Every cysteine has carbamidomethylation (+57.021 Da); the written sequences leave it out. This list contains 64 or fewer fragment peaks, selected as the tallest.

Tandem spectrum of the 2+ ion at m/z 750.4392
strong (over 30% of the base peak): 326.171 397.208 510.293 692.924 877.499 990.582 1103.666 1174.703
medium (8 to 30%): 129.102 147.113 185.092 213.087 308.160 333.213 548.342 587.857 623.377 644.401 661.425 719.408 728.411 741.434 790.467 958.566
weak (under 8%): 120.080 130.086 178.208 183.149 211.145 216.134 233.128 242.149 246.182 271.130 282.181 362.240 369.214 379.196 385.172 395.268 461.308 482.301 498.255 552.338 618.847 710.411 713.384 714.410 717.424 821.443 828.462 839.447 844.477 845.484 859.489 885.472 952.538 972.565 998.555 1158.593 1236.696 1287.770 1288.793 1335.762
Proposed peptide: DPLAILSEISKSVK [99%]
Chemical formula: C67H118N16O22
Calculated mass: 1498.8607 Da
Mass error: +2.1 ppm
Bond coverage: 13 of 13
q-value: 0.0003
Neutral mass: 1498.864 Da
Identified fragments: 129.102 is y1-H2O; 130.086 is y1-NH3; 147.113 is y1; 183.149 is int PL-CO; 185.092 is a2; 211.145 is int PL; 213.087 is b2; 216.134 is int SK; 246.182 is y2; 282.181 is int PLA; 308.160 is b3-H2O; 326.171 is b3; 333.213 is y3; 369.214 is a4; 379.196 is b4-H2O; 395.268 is int PLAI; 397.208 is b4; 461.308 is y4; 482.301 is a5; 510.293 is b5; 548.342 is y5; 552.338 is y10++; 587.857 is y11++; 618.847 is b12-H2O++; 623.377 is b6; 644.401 is y12++; 661.425 is y6; 692.924 is y13++; 710.411 is b7; 741.434 is precursor-H2O++; 790.467 is y7; 821.443 is b8-H2O; 839.447 is b8; 859.489 is y8-H2O; 877.499 is y8; 952.538 is b9; 972.565 is y9-H2O; 990.582 is y9; 1103.666 is y10; 1174.703 is y11; 1335.762 is b13-H2O

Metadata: Recorded for this sample: run type: standard; material: synthetic tryptic peptide pool. These are HCD spectra acquired on Orbitrap Fusion ETD. The peptides are synthetic standards.